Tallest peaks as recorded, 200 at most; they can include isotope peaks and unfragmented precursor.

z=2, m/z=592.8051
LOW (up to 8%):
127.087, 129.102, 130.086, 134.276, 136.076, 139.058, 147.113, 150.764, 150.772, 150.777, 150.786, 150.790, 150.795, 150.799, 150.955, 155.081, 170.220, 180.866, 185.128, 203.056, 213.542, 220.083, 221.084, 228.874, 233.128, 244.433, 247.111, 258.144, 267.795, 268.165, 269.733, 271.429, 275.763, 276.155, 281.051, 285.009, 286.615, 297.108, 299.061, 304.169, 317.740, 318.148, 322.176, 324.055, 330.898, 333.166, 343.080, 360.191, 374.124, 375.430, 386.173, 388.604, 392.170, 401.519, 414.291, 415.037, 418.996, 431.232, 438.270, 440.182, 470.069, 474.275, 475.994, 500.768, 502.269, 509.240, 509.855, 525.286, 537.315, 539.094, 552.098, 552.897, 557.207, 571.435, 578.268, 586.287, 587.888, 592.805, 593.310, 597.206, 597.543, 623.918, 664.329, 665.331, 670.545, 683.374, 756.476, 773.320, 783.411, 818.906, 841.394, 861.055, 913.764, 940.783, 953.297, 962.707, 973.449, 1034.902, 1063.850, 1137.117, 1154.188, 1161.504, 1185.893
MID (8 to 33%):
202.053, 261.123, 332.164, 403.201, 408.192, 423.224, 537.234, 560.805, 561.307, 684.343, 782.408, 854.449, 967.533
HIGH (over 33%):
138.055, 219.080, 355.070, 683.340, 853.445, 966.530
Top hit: AM(+15.99)IAVPYFEK
Estimated confidence: 99%
Monoisotopic mass: 1183.5947 Da | Error: +0.8 ppm | Explained intensity: 62% | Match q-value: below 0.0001 | Source protein: Peptidase M3A/M3B catalytic domain-containing protein (CHLRE_01g023350v5, A0A2K3E673) | Residues: 464-473 | Measured neutral mass: 1183.596 Da | Residues the ladder does not order: A1-M2
Peak assignments: [(147.113, "y1"), (276.155, "y2"), (423.224, "y3"), (586.287, "y4"), (683.340, "y5"), (782.408, "y6"), (853.445, "y7"), (966.530, "y8"), (219.080, "b2"), (332.164, "b3"), (403.201, "b4"), (502.269, "b5"), (129.102, "y1-H2O"), (130.086, "y1-NH3"), (258.144, "y2-H2O"), (665.331, "y5-H2O"), (155.081, "b2-CH4SO"), (268.165, "b3-CH4SO"), (438.270, "b5-CH4SO"), (304.169, "a3"), (474.275, "a5"), (560.805, "prec-CH4SO++"), (592.805, "prec++"), (185.128, "IA internal"), (233.128, "PY-CO internal"), (261.123, "PY internal"), (360.191, "VPY internal"), (408.192, "PYF internal"), (431.232, "M(+15.99)IAV internal"), (440.182, "YFE internal"), (537.234, "PYFE internal"), (136.076, "imm Y"), (220.083, "b2 13C"), (333.166, "b3 13C"), (561.307, "prec-CH4SO++ 13C"), (593.310, "prec++ 13C"), (684.343, "y5 13C"), (783.411, "y6 13C"), (854.449, "y7 13C"), (967.533, "y8 13C")]

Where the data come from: Sample from Chlamydomonas reinhardtii. Conditions of this sample: material: soluble secretome of mating gametes; extract: SDS-PAGE gel slice, tryptic digest. Cleavage enzyme: trypsin. Instrument: Orbitrap Fusion.